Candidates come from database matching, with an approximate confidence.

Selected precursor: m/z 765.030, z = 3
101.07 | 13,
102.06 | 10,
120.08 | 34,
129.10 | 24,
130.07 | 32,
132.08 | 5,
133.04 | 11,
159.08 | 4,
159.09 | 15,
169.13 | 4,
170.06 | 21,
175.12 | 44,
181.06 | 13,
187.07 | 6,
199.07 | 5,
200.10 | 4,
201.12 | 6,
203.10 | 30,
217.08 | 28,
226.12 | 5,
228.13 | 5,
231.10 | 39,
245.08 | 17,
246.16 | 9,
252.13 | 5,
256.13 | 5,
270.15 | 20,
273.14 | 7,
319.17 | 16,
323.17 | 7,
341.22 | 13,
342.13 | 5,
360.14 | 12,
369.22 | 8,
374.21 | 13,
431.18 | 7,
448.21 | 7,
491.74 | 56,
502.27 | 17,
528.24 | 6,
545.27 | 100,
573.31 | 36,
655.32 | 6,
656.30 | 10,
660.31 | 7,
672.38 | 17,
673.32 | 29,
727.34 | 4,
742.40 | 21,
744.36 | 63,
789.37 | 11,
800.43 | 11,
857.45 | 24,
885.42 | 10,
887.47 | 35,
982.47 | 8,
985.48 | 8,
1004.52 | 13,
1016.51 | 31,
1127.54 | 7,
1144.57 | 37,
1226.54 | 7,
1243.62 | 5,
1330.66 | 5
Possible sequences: {"TEEAEKTPVGSC[+57.0215]FLAQPESGR": 0.99}
Modified residues: carbamidomethylation on C12 | Molecular formula: C96H153N27O36S | Theoretical neutral mass: 2292.0692 Da | Cleavages seen: 13 of 20 | Protein match: Integrin alpha-IIb (ITGA2B, P08514) | Order not fixed by the main ion series: T1-E2, E5-T7, P8-V9, G10-C12, S19-G20
Assignments: imm(Q) (101.07) | imm(E) (102.06) | imm(F) (120.08) | imm(C(cam)) (133.04) | y1 (175.12) | int ES-H2O (199.07) | int AQ (200.10) | a2 (203.10) | int ES (217.08) | int QP (226.12) | b2 (231.10) | y5(2+) (273.14) | y3 (319.17) | b3-H2O (342.13) | b3 (360.14) | b4 (431.18) | y4 (448.21) | y5-NH3 (528.24) | y5 (545.27) | y6-H2O (655.32) | y6-NH3 (656.30) | y6 (673.32) | y7-NH3 (727.34) | y7 (744.36) | b7 (789.37) | y8 (857.45) | b9 (985.48) | y9 (1004.52)

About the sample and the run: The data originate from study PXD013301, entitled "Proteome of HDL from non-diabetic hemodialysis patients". The specimen is from Homo sapiens. Conditions of this sample: material: HDL from plasma; clinical group: healthy control (potential kidney donor). The peptides come from proteins digested with trypsin. The instrument was Q Exactive.